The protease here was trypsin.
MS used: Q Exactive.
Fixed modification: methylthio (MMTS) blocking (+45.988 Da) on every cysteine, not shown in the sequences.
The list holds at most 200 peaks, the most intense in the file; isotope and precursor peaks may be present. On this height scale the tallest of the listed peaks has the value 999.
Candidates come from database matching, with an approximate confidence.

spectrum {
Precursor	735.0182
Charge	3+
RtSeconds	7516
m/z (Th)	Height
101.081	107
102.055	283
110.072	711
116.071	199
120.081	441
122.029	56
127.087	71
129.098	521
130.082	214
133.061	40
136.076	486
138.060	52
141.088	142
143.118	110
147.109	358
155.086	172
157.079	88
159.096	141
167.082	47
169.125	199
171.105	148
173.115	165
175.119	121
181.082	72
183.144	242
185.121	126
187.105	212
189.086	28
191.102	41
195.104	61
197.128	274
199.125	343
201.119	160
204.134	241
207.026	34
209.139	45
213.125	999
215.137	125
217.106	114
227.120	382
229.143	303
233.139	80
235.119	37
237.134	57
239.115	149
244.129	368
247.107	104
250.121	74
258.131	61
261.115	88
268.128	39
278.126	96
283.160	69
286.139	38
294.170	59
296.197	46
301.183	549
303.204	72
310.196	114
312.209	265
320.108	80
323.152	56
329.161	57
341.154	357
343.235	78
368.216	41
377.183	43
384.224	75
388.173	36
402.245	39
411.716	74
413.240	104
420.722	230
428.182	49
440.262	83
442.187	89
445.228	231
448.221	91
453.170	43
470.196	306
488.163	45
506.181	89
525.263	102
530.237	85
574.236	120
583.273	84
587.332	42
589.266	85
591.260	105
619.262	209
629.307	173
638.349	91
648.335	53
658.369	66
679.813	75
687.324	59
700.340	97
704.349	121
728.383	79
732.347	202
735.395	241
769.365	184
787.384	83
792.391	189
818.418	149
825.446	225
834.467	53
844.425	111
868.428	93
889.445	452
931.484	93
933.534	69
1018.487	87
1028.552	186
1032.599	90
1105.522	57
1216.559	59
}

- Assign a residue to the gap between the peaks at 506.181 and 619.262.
  The gap comes to 113.081. The residue that fits is leucine or isoleucine (L/I), residue mass 113.084.

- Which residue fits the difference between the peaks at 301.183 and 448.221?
  A residue mass of 147.035, that of methionine (M) with oxidation, matches the observed gap of 147.038.

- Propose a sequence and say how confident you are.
  CGLGELIIPENEPGSSIM[Oxidation]PGK
Chance of being right: 0.99
Alternative assignments: none

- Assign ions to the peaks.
  204.134 is y2; 301.183 is y3; 448.221 is y4; 648.335 is y6; 792.391 is y8; 889.445 is y9; 445.228 is y9^2; 1018.487 is y10; 679.813 is y13^2; 207.026 is b2; 320.108 is b3; 506.181 is b5; 619.262 is b6; 732.347 is b7; 187.105 is y2-17; 384.224 is y4-64; 825.446 is y9-64; 488.163 is b5-18; 591.260 is a6; 704.349 is a7; 102.055 is imm(E)

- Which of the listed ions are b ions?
  b2, b3, b5, b6 and b7.